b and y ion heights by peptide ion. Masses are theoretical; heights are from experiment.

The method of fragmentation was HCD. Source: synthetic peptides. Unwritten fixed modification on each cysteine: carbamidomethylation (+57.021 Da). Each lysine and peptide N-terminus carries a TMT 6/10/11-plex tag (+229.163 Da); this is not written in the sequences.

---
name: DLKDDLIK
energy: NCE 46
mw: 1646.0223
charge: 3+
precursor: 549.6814
mzs: [345.1971, 376.2757, 408.2732, 458.2812, 465.7867, 489.3598, 523.3001, 579.8422, 595.3815, 602.4438, 636.3842, 651.9235, 717.4708, 832.4977, 930.5660, 1045.5930, 1158.6770]
intensities: [0.580, 0.570, 0.040, 0.160, 0.200, 0.240, 1.000, 0.100, 0.030, 0.320, 0.030, 0.060, 0.160, 0.100, 0.030, 0.120, 0.020]
annotation: ["b1", "y1", "b3++", "b2", "b4++", "y2", "b5++", "b6++", "y6++", "y3", "b7++", "y7++", "y4", "y5", "b4", "b5", "b6"]

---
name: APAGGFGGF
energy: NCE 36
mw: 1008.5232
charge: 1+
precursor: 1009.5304
mzs: [166.0863, 223.1077, 280.1292, 301.2073, 398.2601, 427.1976, 469.2972, 484.2191, 526.3187, 541.2405, 583.3401, 612.2776, 709.3304, 730.4086, 787.4300, 844.4515]
intensities: [0.070, 0.040, 0.080, 1.000, 0.170, 0.060, 0.240, 0.020, 0.190, 0.040, 0.280, 0.040, 0.330, 0.130, 0.090, 0.060]
annotation: ["y1", "y2", "y3", "b1", "b2", "y4", "b3", "y5", "b4", "y6", "b5", "y7", "y8", "b6", "b7", "b8"]

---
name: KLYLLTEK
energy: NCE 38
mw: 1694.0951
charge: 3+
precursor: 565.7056
mzs: [294.2177, 350.7597, 376.2757, 432.2914, 488.8334, 505.3183, 545.3754, 587.4281, 595.8993, 606.3660, 660.4206, 700.5121, 719.4501, 832.5341, 863.5755, 976.6595, 995.5975, 1089.7437, 1108.6815, 1319.8339]
intensities: [0.250, 0.410, 0.350, 1.000, 0.730, 0.280, 0.370, 0.110, 0.160, 0.630, 0.090, 0.050, 0.420, 0.220, 0.090, 0.090, 0.100, 0.050, 0.070, 0.020]
annotation: ["b1++", "b2++", "y1", "b3++", "b4++", "y2", "b5++", "b1", "b6++", "y3", "b7++", "b2", "y4", "y5", "b3", "b4", "y6", "b5", "y7", "b7"]

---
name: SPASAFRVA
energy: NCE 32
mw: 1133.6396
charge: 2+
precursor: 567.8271
mzs: [189.1234, 317.2022, 345.2245, 409.7296, 473.7690, 485.2921, 492.2929, 523.3032, 563.3300, 572.3242, 643.3613, 650.3621, 721.3992, 790.4297, 818.4519]
intensities: [0.090, 0.770, 0.030, 0.030, 1.000, 0.080, 0.020, 0.260, 0.030, 0.120, 0.290, 0.040, 0.030, 0.080, 0.490]
annotation: ["y2", "b1", "y3", "y8++", "b7++", "b3", "y4", "b8++", "y5", "b4", "b5", "y6", "y7", "b6", "y8"]

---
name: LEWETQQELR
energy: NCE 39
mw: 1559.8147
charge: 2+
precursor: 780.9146
mzs: [175.1190, 288.2030, 343.2543, 417.2456, 472.2969, 545.3042, 658.3762, 673.3628, 774.4105, 787.4188, 888.4664, 903.4531, 1016.5250, 1089.5323, 1144.5836, 1218.5750, 1273.6262, 1386.7102]
intensities: [0.870, 1.000, 0.610, 0.070, 0.800, 0.060, 0.250, 0.060, 0.240, 0.410, 0.160, 0.100, 0.140, 0.220, 0.060, 0.170, 0.080, 0.090]
annotation: ["y1", "y2", "b1", "y3", "b2", "y4", "b3", "y5", "y6", "b4", "b5", "y7", "b6", "y8", "b7", "y9", "b8", "b9"]

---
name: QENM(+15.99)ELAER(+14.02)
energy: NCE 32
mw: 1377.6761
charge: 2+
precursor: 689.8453
mzs: [189.1346, 318.1772, 358.2288, 389.2143, 487.2714, 502.2984, 601.3143, 631.3409, 748.3497, 877.3923, 892.4193, 990.4764, 1021.4619, 1061.5134, 1190.5560]
intensities: [1.000, 0.040, 0.370, 0.060, 0.260, 0.270, 0.170, 0.080, 0.040, 0.160, 0.050, 0.070, 0.050, 0.060, 0.120]
annotation: ["y1", "y2", "b1", "y3", "b2", "y4", "b3", "y5", "b4", "b5", "y7", "b6", "y8", "b7", "b8"]

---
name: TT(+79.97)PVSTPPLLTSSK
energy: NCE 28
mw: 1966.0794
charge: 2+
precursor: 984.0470
mzs: [331.2179, 376.2757, 463.3078, 512.2319, 536.3342, 550.3398, 651.3875, 708.3531, 764.4716, 896.4328, 974.6083, 1071.6611, 1172.7089, 1259.7408, 1455.8621]
intensities: [0.130, 0.160, 0.070, 1.000, 0.050, 0.090, 0.150, 0.130, 0.080, 0.040, 0.070, 0.660, 0.140, 0.130, 0.950]
annotation: ["b1", "y1", "y2", "b2", "y8++", "y3", "y4", "b4", "y5", "b6", "y7", "y8", "y9", "y10", "y12"]

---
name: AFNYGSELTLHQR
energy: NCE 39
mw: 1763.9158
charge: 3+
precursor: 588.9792
mzs: [175.1190, 220.6219, 277.1639, 301.2073, 303.1775, 327.6877, 384.2298, 440.2365, 448.2757, 553.3205, 562.3187, 654.3682, 725.3820, 767.4523, 782.4034, 869.4355, 896.4948, 983.5269, 998.4781, 1040.5483, 1111.5621, 1212.6099]
intensities: [0.180, 0.110, 0.040, 0.200, 0.160, 0.040, 0.040, 0.330, 0.300, 0.250, 1.000, 0.440, 0.120, 0.190, 0.190, 0.130, 0.070, 0.070, 0.140, 0.070, 0.020, 0.010]
annotation: ["y1", "y3++", "y4++", "b1", "y2", "y5++", "y6++", "y3", "b2", "y4", "b3", "y5", "b4", "y6", "b5", "b6", "y7", "y8", "b7", "y9", "b8", "b9"]

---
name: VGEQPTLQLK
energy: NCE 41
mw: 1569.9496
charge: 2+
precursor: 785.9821
mzs: [329.2386, 376.2757, 386.2601, 489.3598, 515.3027, 617.4184, 643.3613, 730.5024, 740.4140, 831.5501, 841.4617, 928.6029, 954.5458, 1056.6615, 1082.6044, 1195.6884, 1242.7255]
intensities: [0.580, 0.730, 0.350, 0.420, 1.000, 0.270, 0.740, 0.170, 0.070, 0.060, 0.220, 0.320, 0.120, 0.020, 0.120, 0.020, 0.050]
annotation: ["b1", "y1", "b2", "y2", "b3", "y3", "b4", "y4", "b5", "y5", "b6", "y6", "b7", "y7", "b8", "b9", "y9"]

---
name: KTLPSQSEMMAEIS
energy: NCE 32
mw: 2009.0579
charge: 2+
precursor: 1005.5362
mzs: [106.0499, 219.1339, 587.4281, 600.8713, 665.3926, 688.4758, 730.9128, 796.4330, 801.5599, 831.9516, 896.4729, 953.0150, 985.6447, 1113.7032, 1200.7352, 1329.7778, 1460.8184, 1591.8588]
intensities: [0.010, 0.030, 0.060, 0.100, 0.870, 0.060, 1.000, 0.610, 0.170, 0.570, 0.630, 0.060, 0.020, 0.040, 0.020, 0.050, 0.030, 0.010]
annotation: ["y1", "y2", "b1", "b7++", "b8++", "b2", "b9++", "b10++", "b3", "b11++", "b12++", "b13++", "b5", "b6", "b7", "b8", "b9", "b10"]